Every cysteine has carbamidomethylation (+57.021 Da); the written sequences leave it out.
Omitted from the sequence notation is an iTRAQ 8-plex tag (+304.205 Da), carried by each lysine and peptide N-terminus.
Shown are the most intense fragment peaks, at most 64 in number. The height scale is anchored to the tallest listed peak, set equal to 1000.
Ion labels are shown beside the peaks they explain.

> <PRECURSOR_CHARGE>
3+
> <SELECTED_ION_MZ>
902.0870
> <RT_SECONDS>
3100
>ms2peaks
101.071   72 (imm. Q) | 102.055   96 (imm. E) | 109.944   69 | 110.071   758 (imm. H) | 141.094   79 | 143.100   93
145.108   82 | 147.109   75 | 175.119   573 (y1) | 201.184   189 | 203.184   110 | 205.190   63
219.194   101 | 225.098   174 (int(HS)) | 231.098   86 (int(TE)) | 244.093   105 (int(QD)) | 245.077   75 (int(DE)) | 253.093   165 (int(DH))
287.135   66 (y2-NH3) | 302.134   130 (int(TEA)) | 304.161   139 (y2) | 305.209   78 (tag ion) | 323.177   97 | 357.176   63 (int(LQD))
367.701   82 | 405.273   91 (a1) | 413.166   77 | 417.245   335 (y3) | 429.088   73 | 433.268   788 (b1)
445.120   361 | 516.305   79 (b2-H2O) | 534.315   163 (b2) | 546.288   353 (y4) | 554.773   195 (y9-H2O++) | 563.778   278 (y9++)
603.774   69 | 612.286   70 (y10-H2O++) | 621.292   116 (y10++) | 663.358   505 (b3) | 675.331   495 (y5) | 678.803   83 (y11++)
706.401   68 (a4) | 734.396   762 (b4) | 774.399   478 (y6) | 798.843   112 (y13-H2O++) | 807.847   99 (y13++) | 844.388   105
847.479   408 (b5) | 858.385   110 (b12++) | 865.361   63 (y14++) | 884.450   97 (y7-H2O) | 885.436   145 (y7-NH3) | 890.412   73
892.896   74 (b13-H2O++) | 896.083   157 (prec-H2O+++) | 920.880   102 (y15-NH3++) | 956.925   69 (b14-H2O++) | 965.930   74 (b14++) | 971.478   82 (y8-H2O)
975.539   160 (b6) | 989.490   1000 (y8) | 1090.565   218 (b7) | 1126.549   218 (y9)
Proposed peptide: QTEALQDEEDDHSQVEELER, probability 0.99
Formula: C103[13C]7H174N31[15N]O47
Calculated mass: 2703.2414 Da
Bond coverage: 17 of 19
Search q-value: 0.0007
Source protein: Pyridoxal-dependent decarboxylase domain-containing protein 1 (Pdxdc1, A0A1W2Q6L1)

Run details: The sample derives from Rattus rattus. Experimental condition: material: INS-1E insulinoma cells; strain: INS-1E. Proteins were subjected to digestion with trypsin. The mass spectrometer used was LTQ Orbitrap Velos, with HCD as the fragmentation method.